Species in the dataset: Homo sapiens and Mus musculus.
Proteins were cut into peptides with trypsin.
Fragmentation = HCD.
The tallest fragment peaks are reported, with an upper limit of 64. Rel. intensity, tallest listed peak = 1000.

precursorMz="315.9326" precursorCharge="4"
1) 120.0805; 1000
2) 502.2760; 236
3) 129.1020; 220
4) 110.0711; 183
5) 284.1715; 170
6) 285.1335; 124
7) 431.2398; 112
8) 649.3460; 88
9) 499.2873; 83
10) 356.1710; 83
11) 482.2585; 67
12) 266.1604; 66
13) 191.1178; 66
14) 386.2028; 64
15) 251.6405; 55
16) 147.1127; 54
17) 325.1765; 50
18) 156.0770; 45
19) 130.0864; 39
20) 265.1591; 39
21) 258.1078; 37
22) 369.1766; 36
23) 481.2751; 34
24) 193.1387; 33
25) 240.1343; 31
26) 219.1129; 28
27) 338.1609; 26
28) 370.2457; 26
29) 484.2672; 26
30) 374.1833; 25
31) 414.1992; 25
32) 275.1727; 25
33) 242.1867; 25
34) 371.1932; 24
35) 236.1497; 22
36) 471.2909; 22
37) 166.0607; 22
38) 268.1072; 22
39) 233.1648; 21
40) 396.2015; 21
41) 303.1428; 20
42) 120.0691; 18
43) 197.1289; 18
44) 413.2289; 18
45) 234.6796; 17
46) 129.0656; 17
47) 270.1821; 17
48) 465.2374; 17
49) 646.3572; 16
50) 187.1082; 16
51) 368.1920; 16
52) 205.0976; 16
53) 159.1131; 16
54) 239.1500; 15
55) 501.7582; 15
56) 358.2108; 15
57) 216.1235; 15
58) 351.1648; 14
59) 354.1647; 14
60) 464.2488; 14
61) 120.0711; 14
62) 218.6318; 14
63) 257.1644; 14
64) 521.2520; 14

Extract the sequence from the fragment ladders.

A precursor at m/z 315.9326 with charge 4+ means a neutral mass of 1259.701 Da.

Series: y; read from: C-terminus; start: water plus a proton (19.018):
y1 147.1127: +128.0949 = K
y2 284.1715: +137.0588 = H
y3 431.2398: +147.0683 = F
y4 502.2760: +71.0362 = A
y5 649.3460: +147.0700 = F
How far from the last y ion to MH+? 611.36 = a gap, left open

With a proton (1.007) as the starting point, the b ladder from the N-terminus reads:
b2 242.1867: +241.1794 = a gap that fits K + L/I (order open)
b3 370.2457: +128.0590 = Q
b4 499.2873: +129.0416 = E

From b 499.2873, y 649.3460 and the neutral mass: 113.08 = L/I

From these steps alone: [241.1794 Da]QELFAFHK. I and L are not distinguished.

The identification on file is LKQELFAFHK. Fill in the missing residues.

241.1794 Da is LK, whose residues add up to 241.179.
Whole peptide: calculated 1259.703 Da, measured 1259.701.

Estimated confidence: 0.99
Peak identities:
m/z 110.0711: imm H
m/z 120.0805: imm F
m/z 129.1020: y1-H2O
m/z 130.0864: y1-NH3
m/z 147.1127: y1
m/z 191.1178: internal-FA-CO
m/z 216.1235: y3 2+
m/z 219.1129: internal-FA
m/z 242.1867: b2
m/z 251.6405: y4 2+
m/z 258.1078: internal-QE
m/z 266.1604: y2-H2O
m/z 284.1715: y2
m/z 285.1335: internal-FH
m/z 325.1765: y5 2+
m/z 356.1710: internal-AFH
m/z 368.1920: internal-KQE-H2O
m/z 370.2457: b3
m/z 371.1932: internal-QEL
m/z 386.2028: internal-KQE
m/z 413.2289: y3-H2O
m/z 431.2398: y3
m/z 471.2909: a4
m/z 481.2751: b4-H2O
m/z 482.2585: b4-NH3
m/z 484.2672: y4-H2O
m/z 499.2873: b4
m/z 501.7582: y8-NH3 2+
m/z 502.2760: y4
m/z 649.3460: y5